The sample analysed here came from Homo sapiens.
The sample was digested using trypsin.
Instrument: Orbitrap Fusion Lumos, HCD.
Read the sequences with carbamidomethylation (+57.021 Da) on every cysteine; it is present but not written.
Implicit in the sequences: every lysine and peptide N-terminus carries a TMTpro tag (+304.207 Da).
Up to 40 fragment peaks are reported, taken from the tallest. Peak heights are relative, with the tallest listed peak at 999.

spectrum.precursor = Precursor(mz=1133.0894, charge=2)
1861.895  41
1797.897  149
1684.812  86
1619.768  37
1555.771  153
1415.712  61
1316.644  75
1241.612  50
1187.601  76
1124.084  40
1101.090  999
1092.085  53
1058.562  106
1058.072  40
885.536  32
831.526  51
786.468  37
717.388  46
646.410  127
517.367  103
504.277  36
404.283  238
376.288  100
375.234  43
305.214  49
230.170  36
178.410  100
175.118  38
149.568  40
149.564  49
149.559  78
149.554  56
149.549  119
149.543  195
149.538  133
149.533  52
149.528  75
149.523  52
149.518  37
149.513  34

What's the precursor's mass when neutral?
The neutral mass is 2264.164 Da, from (m/z − 1.00728) × 2.

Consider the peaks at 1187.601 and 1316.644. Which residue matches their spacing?
Gap: 129.043 | Match: glutamate (E) | Residue mass: 129.043

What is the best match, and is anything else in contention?
VLEGM(ox)VEENQVNVEVTR [confident]

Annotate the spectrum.
precursor-CH4SO²⁺ at 1101.090, b1 at 404.283, y14-CH4SO at 1555.771, y16-CH4SO at 1797.897, b3 at 646.410, y9 at 1058.562, b2 at 517.367, a1 at 376.288, y15-CH4SO at 1684.812, y10 at 1187.601, y11 at 1316.644, y12 at 1415.712, tag ion at 305.214, y6 at 717.388, y3 at 375.234, y16 at 1861.895, precursor-H2O²⁺ at 1124.084, y1 at 175.118, b5-CH4SO at 786.468, y14 at 1619.768, y4 at 504.277, b6-CH4SO at 885.536

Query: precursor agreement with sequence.
From the calculated m/z, 1133.0894, an error of 0.0 ppm follows.

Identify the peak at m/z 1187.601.
The m/z 1187.601 peak is y10, meaning the last 10 residues (ENQVNVEVTR), charge 1+.

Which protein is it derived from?
Desmoglein-2 (DSG2, Q14126), residues 276 to 292.

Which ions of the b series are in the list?
b1, b2 and b3.